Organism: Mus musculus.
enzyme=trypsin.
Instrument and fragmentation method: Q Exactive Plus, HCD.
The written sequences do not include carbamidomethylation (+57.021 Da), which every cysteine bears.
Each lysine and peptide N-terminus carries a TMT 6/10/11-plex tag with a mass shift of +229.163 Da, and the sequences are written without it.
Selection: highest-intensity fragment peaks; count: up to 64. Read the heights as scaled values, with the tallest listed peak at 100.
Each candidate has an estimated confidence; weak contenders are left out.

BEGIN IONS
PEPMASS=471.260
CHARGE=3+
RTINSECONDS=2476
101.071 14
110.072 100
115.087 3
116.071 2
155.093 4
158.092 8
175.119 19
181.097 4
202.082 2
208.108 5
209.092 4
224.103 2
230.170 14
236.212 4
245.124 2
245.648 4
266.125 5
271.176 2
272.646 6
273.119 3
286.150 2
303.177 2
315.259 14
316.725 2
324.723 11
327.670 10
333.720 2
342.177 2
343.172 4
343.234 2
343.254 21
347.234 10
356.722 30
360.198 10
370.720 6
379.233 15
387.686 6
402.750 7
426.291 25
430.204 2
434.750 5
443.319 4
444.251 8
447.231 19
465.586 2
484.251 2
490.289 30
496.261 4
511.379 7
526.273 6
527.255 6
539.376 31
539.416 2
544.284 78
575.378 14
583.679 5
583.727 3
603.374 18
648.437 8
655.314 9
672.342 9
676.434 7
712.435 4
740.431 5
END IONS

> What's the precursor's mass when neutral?
Result 1410.758 Da; calc: (m/z − 1.00728) × 3.

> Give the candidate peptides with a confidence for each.
IM(+15.99)IHQPSGGAR (confident)

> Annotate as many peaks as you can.
y1+: 175.12
y3+: 303.18
y4+: 360.20
y5+: 447.23
y6+: 544.28
y6++: 272.65
y7+: 672.34
b1+: 343.25
b2+: 490.29
b3+: 603.37
b4+: 740.43
b4++: 370.72
b5++: 434.75
y1-NH3+: 158.09
y3-NH3+: 286.15
y4-NH3+: 343.17
y5-NH3+: 430.20
y6-H2O+: 526.27
y6-NH3+: 527.26
y7-NH3+: 655.31
y7-H2O++: 327.67
b2-CH4SO+: 426.29
b3-CH4SO+: 539.38
b4-CH4SO+: 676.43
a1+: 315.26
a3+: 575.38
a4+: 712.44
precursor-NH3+++: 465.59
internal SGG: 202.08
internal HQ: 266.13
internal SGGA: 273.12
imm Q: 101.07
imm H: 110.07
tag ion: 230.17

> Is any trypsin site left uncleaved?
No missed cleavages.

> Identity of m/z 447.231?
The peak at m/z 447.231 belongs to y5+, i.e. the last 5 residues (SGGAR), charge 1+.